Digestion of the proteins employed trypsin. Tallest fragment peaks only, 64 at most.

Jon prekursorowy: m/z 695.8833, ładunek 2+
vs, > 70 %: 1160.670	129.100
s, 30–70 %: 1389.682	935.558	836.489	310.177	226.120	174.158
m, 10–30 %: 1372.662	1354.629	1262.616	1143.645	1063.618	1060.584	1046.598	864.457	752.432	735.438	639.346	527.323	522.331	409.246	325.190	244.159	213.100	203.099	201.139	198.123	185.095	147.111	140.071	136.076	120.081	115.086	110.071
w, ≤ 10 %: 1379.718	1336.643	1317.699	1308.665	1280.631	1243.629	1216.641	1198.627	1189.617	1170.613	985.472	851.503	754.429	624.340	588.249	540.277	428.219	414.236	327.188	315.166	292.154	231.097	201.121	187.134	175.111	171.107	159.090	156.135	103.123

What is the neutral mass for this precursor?
With 1.00728 as the proton mass, (m/z − 1.00728) × 2 = 1389.752 Da.

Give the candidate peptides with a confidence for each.
ETPQVTNVLVYK
P(correct): 0.99

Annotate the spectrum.
Imm-Y (136.076), y1 (147.111), b2 (231.097), y2 (310.177), int(VTN) (315.166), int(PQV) (325.190), y3 (409.246), int(VTNV) (414.236), y4 (522.331), int(PQVTN) (540.277), int(PQVTNV) (639.346), y6 (735.438), y7 (836.489), y8 (935.558), y9-NH3 (1046.598), y9 (1063.618), y10-NH3 (1143.645), y10 (1160.670)

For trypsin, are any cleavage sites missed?
Missed sites: 0.